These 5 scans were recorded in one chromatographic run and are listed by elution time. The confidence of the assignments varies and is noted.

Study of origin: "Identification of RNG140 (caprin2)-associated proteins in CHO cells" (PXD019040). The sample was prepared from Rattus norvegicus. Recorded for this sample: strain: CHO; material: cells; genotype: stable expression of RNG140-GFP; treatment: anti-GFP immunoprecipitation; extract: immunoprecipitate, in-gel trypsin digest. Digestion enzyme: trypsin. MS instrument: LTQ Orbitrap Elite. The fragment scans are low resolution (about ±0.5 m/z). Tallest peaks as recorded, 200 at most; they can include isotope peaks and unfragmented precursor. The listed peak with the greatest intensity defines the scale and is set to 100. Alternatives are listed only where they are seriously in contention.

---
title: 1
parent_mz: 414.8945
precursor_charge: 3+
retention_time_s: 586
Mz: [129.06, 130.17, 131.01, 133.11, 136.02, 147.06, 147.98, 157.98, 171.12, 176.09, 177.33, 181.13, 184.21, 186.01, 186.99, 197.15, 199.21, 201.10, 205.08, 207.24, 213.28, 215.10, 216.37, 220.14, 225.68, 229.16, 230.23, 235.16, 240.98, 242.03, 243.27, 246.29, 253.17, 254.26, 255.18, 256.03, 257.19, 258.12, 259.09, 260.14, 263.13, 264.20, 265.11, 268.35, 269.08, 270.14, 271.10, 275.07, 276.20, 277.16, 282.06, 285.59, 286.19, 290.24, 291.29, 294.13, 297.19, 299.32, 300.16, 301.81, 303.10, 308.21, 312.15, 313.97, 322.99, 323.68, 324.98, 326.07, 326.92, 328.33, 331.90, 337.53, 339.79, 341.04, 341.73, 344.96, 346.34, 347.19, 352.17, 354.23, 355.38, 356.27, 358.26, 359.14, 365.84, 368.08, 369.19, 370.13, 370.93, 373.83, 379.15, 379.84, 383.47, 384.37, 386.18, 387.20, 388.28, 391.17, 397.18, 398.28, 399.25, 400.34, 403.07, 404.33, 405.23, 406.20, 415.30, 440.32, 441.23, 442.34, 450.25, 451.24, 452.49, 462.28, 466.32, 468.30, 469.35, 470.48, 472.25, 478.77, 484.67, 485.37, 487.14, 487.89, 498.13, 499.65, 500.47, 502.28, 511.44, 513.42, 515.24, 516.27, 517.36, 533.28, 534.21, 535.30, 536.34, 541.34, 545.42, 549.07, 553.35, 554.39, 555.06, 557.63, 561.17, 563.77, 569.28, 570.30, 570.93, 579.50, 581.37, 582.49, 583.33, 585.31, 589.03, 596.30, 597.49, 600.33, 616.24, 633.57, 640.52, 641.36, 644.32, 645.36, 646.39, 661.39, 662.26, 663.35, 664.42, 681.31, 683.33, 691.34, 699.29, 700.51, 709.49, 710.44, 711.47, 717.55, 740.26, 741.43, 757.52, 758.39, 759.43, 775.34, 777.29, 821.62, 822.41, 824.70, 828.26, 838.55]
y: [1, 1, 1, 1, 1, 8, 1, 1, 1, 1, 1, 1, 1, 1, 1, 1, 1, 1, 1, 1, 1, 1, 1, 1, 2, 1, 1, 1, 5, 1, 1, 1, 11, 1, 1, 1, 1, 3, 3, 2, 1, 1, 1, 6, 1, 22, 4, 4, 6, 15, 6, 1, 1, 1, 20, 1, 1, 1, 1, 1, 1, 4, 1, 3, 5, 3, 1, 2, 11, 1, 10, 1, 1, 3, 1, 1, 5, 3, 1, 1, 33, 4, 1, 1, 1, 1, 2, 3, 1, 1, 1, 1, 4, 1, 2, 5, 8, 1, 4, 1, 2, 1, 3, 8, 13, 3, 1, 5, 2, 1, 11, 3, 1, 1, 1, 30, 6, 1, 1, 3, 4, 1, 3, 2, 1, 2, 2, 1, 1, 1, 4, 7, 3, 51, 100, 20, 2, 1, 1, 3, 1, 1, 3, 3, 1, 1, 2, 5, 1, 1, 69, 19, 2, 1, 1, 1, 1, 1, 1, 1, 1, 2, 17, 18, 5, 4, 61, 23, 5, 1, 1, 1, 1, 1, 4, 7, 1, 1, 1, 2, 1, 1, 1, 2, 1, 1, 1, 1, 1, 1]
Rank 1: LRPTLQEEQ[Deamidated]K
Match probability: 0.80
Not ruled out: LRPTLQ[Deamidated]EEQK (0.15)
Annotation for the first candidate: 147.06 is y1 | 253.17 is b2-NH3 | 258.12 is y2-H2O | 270.14 is b2 | 276.20 is y2 | 291.29 is b5(2+) | 331.90 is y5(2+) | 355.38 is b6(2+) | 387.20 is y3-H2O | 405.23 is y3 | 406.20 is y3 iso1 | 450.25 is b4-H2O | 468.30 is b4 | 469.35 is b4 iso1 | 534.21 is y4 | 535.30 is y4 iso1 | 581.37 is b5 | 582.49 is b5 iso1 | 662.26 is y5 | 663.35 is y5 iso1 | 709.49 is b6

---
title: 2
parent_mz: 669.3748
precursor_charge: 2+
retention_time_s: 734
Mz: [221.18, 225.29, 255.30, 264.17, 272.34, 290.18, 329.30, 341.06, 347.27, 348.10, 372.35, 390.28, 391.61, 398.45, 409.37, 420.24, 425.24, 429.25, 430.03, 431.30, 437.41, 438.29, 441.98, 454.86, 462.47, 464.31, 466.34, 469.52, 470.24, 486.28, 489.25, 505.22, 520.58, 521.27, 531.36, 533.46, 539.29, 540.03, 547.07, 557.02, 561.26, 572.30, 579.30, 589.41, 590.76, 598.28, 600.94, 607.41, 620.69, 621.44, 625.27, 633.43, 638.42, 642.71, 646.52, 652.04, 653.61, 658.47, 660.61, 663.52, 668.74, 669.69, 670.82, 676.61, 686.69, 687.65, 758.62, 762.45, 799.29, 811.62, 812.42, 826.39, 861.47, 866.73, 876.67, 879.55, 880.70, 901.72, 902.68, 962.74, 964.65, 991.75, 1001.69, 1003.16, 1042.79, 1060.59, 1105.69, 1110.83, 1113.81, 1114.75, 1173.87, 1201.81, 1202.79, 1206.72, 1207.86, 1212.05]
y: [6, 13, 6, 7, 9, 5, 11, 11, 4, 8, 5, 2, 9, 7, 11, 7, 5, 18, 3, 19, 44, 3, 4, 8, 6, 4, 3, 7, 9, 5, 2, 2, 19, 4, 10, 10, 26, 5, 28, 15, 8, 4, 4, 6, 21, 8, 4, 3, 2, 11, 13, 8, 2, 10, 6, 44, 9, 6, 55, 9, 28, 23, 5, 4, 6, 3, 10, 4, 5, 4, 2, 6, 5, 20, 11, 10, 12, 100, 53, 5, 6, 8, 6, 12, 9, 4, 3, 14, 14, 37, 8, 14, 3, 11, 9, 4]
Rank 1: HSLVPQSQ[Deamidated]ISLK
Match probability: 0.80
Not ruled out: HSLVPQ[Deamidated]SQISLK (0.10)
Annotation for the first candidate: 225.29 is b2 | 329.30 is y3-H2O | 347.27 is y3 | 409.37 is a4 | 437.41 is b4 | 438.29 is b4 iso1 | 589.41 is y5 | 658.47 is y6-H2O | 660.61 is p-H2O(2+) | 676.61 is y6 | 861.47 is b8-NH3 | 901.72 is y8 | 902.68 is y8 iso1 | 991.75 is b9 | 1060.59 is b10-H2O | 1113.81 is y10 | 1173.87 is b11-H2O

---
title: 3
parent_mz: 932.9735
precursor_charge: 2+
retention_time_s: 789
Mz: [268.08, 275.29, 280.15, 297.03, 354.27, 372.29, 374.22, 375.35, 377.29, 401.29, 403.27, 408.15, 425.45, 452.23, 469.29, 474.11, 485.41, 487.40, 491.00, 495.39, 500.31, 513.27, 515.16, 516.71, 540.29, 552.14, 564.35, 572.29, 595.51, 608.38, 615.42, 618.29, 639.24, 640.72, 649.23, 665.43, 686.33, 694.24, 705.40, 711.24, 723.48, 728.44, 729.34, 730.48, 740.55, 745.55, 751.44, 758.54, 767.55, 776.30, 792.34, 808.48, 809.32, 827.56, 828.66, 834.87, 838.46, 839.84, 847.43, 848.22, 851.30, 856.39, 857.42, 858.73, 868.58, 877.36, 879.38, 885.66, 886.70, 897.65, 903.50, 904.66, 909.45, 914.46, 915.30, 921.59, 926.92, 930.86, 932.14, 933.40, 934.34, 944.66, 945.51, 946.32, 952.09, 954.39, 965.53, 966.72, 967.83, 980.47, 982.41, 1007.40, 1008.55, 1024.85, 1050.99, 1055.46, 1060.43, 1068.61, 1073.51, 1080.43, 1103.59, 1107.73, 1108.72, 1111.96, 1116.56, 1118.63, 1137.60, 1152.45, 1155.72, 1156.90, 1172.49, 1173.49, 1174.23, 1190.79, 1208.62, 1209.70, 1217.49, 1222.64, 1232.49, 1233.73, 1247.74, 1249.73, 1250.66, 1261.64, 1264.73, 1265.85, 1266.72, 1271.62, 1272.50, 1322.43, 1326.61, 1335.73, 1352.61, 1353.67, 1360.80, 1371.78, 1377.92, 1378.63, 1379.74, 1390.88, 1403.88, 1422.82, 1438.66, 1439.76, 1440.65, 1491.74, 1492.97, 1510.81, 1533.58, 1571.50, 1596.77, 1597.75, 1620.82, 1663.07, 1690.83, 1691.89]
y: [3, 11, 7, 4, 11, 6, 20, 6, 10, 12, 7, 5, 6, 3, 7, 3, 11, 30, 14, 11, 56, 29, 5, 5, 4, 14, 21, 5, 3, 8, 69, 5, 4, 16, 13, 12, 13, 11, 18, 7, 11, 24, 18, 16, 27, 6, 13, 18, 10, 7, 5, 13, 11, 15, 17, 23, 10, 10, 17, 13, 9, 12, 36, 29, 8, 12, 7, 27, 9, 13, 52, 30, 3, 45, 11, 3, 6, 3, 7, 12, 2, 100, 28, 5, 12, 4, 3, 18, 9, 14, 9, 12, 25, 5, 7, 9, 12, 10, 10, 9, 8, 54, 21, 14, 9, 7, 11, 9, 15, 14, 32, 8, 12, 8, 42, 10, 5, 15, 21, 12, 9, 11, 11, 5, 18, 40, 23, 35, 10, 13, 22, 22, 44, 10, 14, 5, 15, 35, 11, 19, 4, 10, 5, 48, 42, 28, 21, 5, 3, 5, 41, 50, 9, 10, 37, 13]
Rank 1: GLPSASSGTYSQ[Deamidated]LQLQAR
Match probability: 0.98
Annotation: 268.08 is b3 | 374.22 is y3 | 375.35 is y3 iso1 | 408.15 is b5-H2O | 469.29 is y4-H2O | 487.40 is y4 | 495.39 is b6-H2O | 513.27 is b6 | 572.29 is a7 | 615.42 is y5 | 639.24 is b8-H2O | 728.44 is y6 | 758.54 is b9 | 857.42 is y7 | 903.50 is b10-H2O | 904.66 is b10-H2O iso1 | 921.59 is b10 | 944.66 is y8 | 945.51 is y8 iso1 | 1008.55 is b11 | 1107.73 is y9 | 1108.72 is y9 iso1 | 1137.60 is b12 | 1208.62 is y10 | 1209.70 is y10 iso1 | 1232.49 is b13-H2O | 1265.85 is y11 | 1266.72 is y11 iso1 | 1352.61 is y12 | 1353.67 is y12 iso1 | 1378.63 is b14 | 1379.74 is b14 iso1 | 1439.76 is y13 | 1440.65 is y13 iso1 | 1491.74 is b15 | 1510.81 is y14 | 1597.75 is y15 | 1690.83 is b17 | 1691.89 is b17 iso1

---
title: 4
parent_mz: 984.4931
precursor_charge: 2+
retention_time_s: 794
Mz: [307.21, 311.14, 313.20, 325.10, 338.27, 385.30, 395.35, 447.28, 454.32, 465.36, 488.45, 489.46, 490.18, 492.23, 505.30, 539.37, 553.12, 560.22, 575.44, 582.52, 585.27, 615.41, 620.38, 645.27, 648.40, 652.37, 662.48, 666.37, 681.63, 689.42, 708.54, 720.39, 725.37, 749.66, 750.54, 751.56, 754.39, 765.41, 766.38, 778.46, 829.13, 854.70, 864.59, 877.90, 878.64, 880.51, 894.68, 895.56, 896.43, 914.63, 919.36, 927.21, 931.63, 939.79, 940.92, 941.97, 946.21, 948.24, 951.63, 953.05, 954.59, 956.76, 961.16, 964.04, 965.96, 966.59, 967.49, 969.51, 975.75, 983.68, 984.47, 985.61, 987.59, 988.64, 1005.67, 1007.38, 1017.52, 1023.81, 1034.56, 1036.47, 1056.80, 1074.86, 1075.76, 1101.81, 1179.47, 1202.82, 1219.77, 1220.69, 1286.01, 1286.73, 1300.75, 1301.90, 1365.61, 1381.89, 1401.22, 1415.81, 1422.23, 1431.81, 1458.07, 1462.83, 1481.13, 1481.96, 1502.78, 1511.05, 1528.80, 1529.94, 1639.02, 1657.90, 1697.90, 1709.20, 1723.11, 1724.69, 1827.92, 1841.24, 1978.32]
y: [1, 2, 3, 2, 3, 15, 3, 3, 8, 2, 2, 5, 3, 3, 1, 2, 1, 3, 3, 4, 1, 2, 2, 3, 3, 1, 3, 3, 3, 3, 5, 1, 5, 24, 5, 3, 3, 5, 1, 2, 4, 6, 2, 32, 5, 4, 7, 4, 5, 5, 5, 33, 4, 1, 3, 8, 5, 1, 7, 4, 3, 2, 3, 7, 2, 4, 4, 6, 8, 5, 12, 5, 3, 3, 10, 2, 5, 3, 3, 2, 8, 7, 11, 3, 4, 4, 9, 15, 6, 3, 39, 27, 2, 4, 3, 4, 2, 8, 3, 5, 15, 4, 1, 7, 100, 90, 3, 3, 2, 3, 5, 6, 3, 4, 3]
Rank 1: DVPKPMPQ[Deamidated]PIDSSSPFPK
Match probability: 0.95
Annotation: 488.45 is y4 | 575.44 is y5 | 662.48 is y6 | 749.66 is y7 | 750.54 is y7 iso1 | 864.59 is y8 | 877.90 is y16(2+) | 894.68 is b8 | 895.56 is b8 iso1 | 927.21 is y17(2+) | 975.75 is p-H2O(2+) | 1056.80 is y10-H2O | 1202.82 is b11-NH3 | 1219.77 is b11 | 1300.75 is y12 | 1301.90 is y12 iso1 | 1431.81 is y13 | 1462.83 is b14-H2O | 1481.13 is b14 | 1481.96 is b14 iso1 | 1528.80 is y14 | 1529.94 is y14 iso1 | 1639.02 is y15-H2O

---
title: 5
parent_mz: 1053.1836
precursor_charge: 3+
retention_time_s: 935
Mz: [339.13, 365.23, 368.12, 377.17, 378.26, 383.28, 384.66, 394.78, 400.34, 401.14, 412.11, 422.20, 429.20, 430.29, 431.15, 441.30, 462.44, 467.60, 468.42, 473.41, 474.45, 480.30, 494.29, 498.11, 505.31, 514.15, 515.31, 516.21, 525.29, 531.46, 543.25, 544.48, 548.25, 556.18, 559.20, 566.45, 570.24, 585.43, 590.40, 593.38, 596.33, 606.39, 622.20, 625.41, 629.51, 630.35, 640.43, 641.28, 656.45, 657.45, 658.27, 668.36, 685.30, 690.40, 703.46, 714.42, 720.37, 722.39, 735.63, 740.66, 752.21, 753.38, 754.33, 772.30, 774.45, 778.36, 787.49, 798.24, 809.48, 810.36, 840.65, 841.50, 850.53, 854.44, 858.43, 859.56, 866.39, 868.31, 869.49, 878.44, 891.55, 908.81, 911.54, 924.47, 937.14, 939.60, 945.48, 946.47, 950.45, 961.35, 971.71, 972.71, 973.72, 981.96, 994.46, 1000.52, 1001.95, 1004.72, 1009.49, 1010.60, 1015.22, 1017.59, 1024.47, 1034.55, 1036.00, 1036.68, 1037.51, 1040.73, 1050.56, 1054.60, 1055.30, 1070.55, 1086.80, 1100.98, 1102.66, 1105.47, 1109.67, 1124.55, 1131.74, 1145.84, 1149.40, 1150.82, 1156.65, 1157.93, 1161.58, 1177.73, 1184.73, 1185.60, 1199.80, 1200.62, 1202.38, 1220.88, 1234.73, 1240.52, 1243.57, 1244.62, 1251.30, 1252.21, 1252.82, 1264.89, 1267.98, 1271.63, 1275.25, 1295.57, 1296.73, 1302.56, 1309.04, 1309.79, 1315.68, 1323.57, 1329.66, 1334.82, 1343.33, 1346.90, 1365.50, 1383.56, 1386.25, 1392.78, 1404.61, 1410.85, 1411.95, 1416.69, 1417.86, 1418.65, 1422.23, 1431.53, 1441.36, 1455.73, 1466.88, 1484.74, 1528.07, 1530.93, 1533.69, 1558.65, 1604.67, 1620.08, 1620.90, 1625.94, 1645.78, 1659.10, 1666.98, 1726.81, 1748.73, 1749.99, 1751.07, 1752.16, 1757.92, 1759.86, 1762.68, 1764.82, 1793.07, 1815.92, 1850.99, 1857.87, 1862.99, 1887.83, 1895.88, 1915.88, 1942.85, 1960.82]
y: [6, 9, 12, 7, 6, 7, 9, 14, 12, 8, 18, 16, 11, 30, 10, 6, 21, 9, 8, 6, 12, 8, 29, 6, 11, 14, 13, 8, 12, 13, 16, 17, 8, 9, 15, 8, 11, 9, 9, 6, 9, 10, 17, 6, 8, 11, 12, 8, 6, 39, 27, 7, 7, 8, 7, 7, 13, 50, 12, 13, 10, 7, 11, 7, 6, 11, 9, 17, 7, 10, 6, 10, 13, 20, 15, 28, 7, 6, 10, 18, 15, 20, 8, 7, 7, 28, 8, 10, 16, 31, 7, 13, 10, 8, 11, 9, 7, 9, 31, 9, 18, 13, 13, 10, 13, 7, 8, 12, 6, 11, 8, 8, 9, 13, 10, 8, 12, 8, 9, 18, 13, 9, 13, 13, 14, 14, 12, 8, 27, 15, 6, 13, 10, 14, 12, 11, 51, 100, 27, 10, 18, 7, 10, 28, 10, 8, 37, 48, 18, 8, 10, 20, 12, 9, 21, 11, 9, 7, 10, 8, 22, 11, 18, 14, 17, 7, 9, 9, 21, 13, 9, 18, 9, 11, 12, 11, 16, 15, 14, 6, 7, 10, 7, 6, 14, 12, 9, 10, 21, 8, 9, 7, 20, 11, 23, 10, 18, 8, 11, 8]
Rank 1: NGEQLNPDQLEAVEKYEEVLHN[Deamidated]LEFAK
Match probability: 0.50
Not ruled out: NGEQLN[Deamidated]PDQLEAVEKYEEVLHNLEFAK (0.20); N[Deamidated]GEQLNPDQLEAVEKYEEVLHNLEFAK (0.10)
Annotation for the first candidate: 365.23 is y3 | 429.20 is b4 | 430.29 is y7(2+) | 494.29 is y4 | 656.45 is b6 | 722.39 is y6 | 859.56 is y7 | 868.31 is b8 | 972.71 is y8 | 973.72 is y8 iso1 | 1009.49 is y26-H2O(3+) | 1109.67 is b10 | 1145.84 is y19(2+) | 1251.30 is y21(2+) | 1309.04 is y22(2+) | 1309.79 is b12 | 1329.66 is y11 | 1365.50 is y23(2+) | 1620.90 is y13 | 1749.99 is y14